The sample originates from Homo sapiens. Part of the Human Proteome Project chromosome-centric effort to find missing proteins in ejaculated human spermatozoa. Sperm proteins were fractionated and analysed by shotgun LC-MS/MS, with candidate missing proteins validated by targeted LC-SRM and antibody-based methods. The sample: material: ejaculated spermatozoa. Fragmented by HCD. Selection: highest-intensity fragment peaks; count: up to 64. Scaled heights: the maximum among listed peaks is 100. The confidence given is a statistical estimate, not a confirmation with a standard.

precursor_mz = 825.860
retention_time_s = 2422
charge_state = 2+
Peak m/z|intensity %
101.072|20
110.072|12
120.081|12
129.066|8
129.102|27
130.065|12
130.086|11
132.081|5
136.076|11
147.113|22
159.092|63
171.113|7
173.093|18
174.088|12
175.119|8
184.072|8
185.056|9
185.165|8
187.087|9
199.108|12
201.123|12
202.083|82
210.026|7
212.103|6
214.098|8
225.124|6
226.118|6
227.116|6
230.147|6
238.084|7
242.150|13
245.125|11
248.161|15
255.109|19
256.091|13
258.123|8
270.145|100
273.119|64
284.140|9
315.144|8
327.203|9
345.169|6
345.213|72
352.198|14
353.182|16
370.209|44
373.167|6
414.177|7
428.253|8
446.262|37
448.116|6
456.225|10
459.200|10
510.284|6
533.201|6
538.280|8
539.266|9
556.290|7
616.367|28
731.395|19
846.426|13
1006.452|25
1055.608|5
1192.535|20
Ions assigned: {"147.113": "y1", "248.161": "y2", "345.213": "y3", "446.262": "y4", "616.367": "y6", "731.395": "y7", "846.426": "y8", "1006.452": "y9", "1192.535": "y10", "202.083": "b2", "273.119": "b3", "459.200": "b4", "129.102": "y1-H2O", "130.086": "y1-NH3", "327.203": "y3-H2O", "428.253": "y4-H2O", "184.072": "b2-H2O", "185.056": "b2-NH3", "255.109": "b3-H2O", "256.091": "b3-NH3", "174.088": "a2", "245.125": "a3", "171.113": "int. GI", "199.108": "int. TP", "258.123": "int. AW", "345.169": "int. WW-CO", "373.167": "int. WW", "448.116": "int. C(cam)DN(deam)G", "533.201": "int. WWC(cam)", "159.092": "imm W"}
Possible sequences:
- NSAWWC(cam)DN(deam)GITPTK 90%
Modified residues: carbamidomethylation on C6 and deamidation on N8
Species: Homo sapiens
Observed mass: 1649.705 Da
Order taken from the database: N1-S2, G9-I10